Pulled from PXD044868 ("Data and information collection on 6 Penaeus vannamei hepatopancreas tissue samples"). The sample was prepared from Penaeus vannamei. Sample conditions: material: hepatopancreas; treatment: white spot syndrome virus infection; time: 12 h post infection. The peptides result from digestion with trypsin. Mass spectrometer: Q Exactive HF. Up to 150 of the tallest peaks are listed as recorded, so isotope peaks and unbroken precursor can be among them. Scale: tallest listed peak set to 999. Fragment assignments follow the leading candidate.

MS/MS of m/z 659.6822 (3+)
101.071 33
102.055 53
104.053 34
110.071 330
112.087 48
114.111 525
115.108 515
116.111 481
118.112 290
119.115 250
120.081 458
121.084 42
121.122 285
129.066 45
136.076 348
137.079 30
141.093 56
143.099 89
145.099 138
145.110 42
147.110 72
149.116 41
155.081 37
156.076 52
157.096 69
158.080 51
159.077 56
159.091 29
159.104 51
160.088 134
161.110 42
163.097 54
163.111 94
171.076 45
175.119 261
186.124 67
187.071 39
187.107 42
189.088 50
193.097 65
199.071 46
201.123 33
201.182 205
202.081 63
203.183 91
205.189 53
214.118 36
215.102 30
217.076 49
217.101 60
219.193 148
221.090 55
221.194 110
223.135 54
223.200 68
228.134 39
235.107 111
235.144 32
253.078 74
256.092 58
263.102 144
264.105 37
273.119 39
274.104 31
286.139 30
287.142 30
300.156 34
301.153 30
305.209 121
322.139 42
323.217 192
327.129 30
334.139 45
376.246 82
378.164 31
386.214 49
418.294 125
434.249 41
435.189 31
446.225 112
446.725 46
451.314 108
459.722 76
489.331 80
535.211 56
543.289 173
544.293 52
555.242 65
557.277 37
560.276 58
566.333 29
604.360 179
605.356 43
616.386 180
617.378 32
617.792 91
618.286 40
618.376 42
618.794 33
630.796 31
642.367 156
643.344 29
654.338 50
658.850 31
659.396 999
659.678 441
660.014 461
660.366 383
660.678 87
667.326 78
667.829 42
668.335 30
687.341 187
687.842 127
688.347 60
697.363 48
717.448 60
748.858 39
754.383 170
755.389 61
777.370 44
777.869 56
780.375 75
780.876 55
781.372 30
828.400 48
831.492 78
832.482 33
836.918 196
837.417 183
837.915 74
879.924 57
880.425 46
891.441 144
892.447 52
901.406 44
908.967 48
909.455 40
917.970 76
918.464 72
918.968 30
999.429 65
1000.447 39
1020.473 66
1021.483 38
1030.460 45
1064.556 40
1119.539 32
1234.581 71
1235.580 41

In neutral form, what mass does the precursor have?
M = (m/z − 1.00728) × 3 = 1976.025 Da.

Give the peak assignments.
175.119 [y1] | 223.135 [y3 2+] | 459.722 [y7 2+] | 630.796 [y10 2+] | 687.341 [y11 2+] | 780.375 [y13 2+] | 418.294 [b1] | 489.331 [b2] | 604.360 [b3] | 717.448 [b4] | 831.492 [b5] | 557.277 [y4-NH3] | 901.406 [y7-NH3] | 1030.460 [y8-NH3] | 659.678 [parent 3+] | 102.055 [immonium E] | 112.087 [immonium R-NH3] | 114.111 [reporter] | 115.108 [reporter] | 116.111 [reporter] | 118.112 [reporter] | 119.115 [reporter] | 121.122 [reporter] | 660.014 [parent 3+ isotope] | 687.842 [y11 2+ isotope] | 688.347 [y11 2+ 2nd isotope] | 780.876 [y13 2+ isotope] | 781.372 [y13 2+ 2nd isotope]

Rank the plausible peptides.
(+304.21)-LADINVENTEENRR - 99%